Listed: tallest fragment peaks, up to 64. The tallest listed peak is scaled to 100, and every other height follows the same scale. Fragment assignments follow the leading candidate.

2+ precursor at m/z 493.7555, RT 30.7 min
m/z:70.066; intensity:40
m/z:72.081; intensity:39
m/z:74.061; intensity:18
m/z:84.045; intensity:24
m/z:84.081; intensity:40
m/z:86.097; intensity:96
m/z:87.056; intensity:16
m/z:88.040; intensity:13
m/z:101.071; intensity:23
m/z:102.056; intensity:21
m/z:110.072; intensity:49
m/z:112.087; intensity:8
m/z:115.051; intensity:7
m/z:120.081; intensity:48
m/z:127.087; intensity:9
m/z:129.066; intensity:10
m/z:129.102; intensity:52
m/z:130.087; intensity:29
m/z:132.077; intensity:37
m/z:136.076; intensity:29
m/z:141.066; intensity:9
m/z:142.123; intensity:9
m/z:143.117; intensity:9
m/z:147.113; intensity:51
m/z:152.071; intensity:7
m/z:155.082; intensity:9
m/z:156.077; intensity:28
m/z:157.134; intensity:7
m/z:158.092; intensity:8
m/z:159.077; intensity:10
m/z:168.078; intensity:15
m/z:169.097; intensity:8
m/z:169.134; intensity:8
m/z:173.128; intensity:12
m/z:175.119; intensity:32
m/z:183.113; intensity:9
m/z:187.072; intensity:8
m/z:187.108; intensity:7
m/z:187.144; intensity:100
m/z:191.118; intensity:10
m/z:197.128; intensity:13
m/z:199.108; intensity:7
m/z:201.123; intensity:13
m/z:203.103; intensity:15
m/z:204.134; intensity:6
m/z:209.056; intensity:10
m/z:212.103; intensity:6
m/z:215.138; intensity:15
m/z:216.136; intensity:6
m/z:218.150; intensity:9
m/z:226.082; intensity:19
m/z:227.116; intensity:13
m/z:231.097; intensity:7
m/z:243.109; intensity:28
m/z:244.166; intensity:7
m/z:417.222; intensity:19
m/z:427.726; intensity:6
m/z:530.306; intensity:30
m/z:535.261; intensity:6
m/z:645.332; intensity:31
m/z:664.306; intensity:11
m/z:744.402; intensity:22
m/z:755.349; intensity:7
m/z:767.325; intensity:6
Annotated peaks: 175.119: y1 +R, 417.222: y4 +GNA, 530.306: y5 +L, 645.332: y6 +D, 744.402: y7 +V, 243.109: b2 +NQ, 158.092: y1-NH3, 427.726: y8-H2O(2+), 226.082: b2-NH3, 87.056: a1, 72.081: imm(V), 84.045: imm(Q-NH3), 86.097: imm(L/I), 88.040: imm(D), 101.071: imm(Q), 112.087: imm(R-NH3)
ID: NQVDLGNAR
Estimated confidence: 99%
Modified residues: none
Chemical formula: C39H67N15O15
Calculated mass: 985.4941 Da
Precursor error: +2.4 ppm
Intensity explained: 32%
Cleavages seen: 5 of 8
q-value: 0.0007
Organism: Caenorhabditis elegans
Neutral mass: 985.496 Da
Order taken from the database: N1-Q2, G6-A8

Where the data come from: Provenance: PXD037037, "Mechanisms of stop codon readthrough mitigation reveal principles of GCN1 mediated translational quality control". Species in the dataset: Caenorhabditis elegans and Homo sapiens. Proteolysis was carried out with trypsin. Tandem mass spectra were obtained on Q Exactive HF by means of HCD fragmentation.